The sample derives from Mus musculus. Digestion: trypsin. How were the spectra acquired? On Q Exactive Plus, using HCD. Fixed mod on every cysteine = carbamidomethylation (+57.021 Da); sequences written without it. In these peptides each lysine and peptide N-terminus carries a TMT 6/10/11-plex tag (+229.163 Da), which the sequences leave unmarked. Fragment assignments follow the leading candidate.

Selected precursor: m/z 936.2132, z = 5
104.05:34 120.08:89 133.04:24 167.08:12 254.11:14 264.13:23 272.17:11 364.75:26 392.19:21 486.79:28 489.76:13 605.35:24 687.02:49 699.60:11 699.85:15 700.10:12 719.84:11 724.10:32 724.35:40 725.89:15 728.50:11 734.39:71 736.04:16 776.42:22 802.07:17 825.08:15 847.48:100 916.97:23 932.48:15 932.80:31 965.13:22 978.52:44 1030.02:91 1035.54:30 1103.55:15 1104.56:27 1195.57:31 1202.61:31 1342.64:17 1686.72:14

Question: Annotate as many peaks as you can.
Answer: 272.17 = y2; 728.50 = y4; 364.75 = y4 2+; 486.79 = y6 2+; 725.89 = y10 2+; 776.42 = y11 2+; 916.97 = y14 2+; 1030.02 = y16 2+; 687.02 = y16 3+; 1103.55 = y17 2+; 736.04 = y17 3+; 1202.61 = y19 2+; 802.07 = y19 3+; 965.13 = y23 3+; 605.35 = b3; 734.39 = b4; 847.48 = b5; 978.52 = b6; 1035.54 = b7; 1195.57 = b8; 1342.64 = b9; 1686.72 = b12-H3PO4; 104.05 = imm(M); 120.08 = imm(F); 133.04 = imm(C(cam))

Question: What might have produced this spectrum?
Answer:
1. IFDEIMGCFCDS[Phospho]PPQS[Phospho]PTFPESGHTSLYDEDKVPR (confidence 95%)

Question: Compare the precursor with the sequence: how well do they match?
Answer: The m/z calculates to 936.2152, so the error is -2.1 ppm.

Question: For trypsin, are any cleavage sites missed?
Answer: Cleavage did not occur after K32; the total is 1.

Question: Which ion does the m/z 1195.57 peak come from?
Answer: The peak at m/z 1195.57 is assigned to b8, which represents the first 8 residues (IFDEIMGC), charge 1+.

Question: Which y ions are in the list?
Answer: y2, y4, y6, y10, y11, y14, y16, y17, y19 and y23.